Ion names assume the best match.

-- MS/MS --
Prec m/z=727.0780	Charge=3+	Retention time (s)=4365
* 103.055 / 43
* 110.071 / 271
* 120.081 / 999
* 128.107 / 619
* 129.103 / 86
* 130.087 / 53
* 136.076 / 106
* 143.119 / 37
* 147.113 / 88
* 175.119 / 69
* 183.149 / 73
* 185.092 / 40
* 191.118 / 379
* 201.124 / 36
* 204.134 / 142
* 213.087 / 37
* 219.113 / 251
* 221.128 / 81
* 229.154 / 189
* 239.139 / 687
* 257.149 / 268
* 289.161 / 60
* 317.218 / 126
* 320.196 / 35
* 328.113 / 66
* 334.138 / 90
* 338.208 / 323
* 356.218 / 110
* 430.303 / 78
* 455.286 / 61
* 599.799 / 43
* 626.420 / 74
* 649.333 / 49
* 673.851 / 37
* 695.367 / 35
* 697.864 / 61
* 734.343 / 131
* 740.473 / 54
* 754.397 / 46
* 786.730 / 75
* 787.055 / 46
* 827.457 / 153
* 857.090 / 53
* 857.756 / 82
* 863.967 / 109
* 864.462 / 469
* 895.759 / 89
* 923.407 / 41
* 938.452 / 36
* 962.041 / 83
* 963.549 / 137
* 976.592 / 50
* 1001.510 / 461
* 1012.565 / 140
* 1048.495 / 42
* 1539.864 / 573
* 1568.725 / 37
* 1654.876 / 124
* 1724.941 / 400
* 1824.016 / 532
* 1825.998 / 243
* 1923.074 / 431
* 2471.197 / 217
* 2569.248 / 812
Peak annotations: {"147.113": "y1", "204.134": "y2", "317.218": "y3", "430.303": "y4", "626.420": "y6", "740.473": "y7", "976.592": "y9", "1539.864": "y14", "827.457": "y15²⁺", "1724.941": "y16", "1824.016": "y17", "1923.074": "y18", "962.041": "y18²⁺", "1012.565": "y19²⁺", "257.149": "b2", "356.218": "b3", "455.286": "b4", "129.103": "y1-H2O", "130.087": "y1-NH3", "239.139": "b2-H2O", "338.208": "b3-H2O", "128.107": "a1", "229.154": "a2", "185.092": "int(PS)", "201.124": "int(TV)", "110.071": "Imm-H"}
Best candidate: (+42.01)-ITVVANPSHLEHVNPVLLGK
Est. probability: 0.85
Other contenders: other [0.15]
PTMs: acetylation on the N-terminus | Bond coverage: 13 of 19 | Taxon: Drosophila melanogaster | Precursor neutral mass: 2178.212 Da | Order not fixed by the main ion series: P7-E11, H12-V13, P15-V16

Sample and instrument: Organism: Drosophila melanogaster. The sample: strain: w1118; material: sperm from seminal vesicles; time: 7 days old; medium: cornmeal medium. Protein digestion was performed with trypsin. Source instrument: Q Exactive.